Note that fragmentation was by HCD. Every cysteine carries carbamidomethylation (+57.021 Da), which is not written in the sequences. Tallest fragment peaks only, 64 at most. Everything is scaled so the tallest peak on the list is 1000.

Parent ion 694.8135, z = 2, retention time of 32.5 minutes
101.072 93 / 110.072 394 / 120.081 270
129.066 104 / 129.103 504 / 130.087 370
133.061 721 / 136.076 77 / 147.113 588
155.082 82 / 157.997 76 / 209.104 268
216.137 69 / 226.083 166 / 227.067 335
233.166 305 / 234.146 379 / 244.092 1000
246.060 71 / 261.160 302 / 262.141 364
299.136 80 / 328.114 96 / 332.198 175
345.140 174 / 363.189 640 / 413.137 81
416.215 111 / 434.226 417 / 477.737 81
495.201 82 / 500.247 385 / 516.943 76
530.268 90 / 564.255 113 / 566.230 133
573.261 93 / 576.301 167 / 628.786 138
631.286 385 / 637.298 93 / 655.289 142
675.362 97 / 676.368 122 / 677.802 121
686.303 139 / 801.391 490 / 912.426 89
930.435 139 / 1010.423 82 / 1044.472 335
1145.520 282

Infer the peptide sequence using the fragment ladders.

The precursor has m/z 694.8135 and charge 2+, which gives a neutral mass of 1387.612 Da.

y ladder (C-terminus first), start = water + proton (19.018):
y1 147.113: +128.095 = K
y2 234.146: +87.033 = S
y3 363.189: +129.043 = E
y4 500.247: +137.058 = H
y5 631.286: +131.039 = M
y7 801.391: +170.105 = perhaps A + V, or G + L/I (order unknown)
y8 930.435: +129.044 = E
y9 1044.472: +114.037 = N
y10 1145.520: +101.048 = T
Step from the last y ion to MH+: 243.10 = perhaps D + Q, or E + N, or G + W (order unknown)

b series read N-terminus first; origin at a proton (1.007):
b2 244.092: +243.085 = perhaps D + Q, or E + N, or G + W (order unknown)
b3 345.140: +101.048 = T

What the steps support is <gap 243.085>TNE<gap 170.105>MHESK; they leave the rest open.

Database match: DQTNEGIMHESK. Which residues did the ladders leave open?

- DQ: calculated 243.086, observed 243.085
- GI: calculated 170.106, observed 170.105
Total: 1387.604 Da calculated, 1387.612 Da from the precursor.

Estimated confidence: very high, 99%
Assignments: y1 147.113, y2 234.146, y3 363.189, y4 500.247, y5 631.286, y7 801.391, y8 930.435, y9 1044.472, y10 1145.520, y10++ 573.261, y11++ 637.298, b2 244.092, b3 345.140, y1-H2O 129.103, y1-NH3 130.087, y2-H2O 216.137, y8-H2O 912.426, y10-H2O++ 564.255, y11-NH3++ 628.786, b2-H2O 226.083, b2-NH3 227.067, b3-NH3 328.114, precursor-NH3++ 686.303, immonium Q 101.072, immonium H 110.072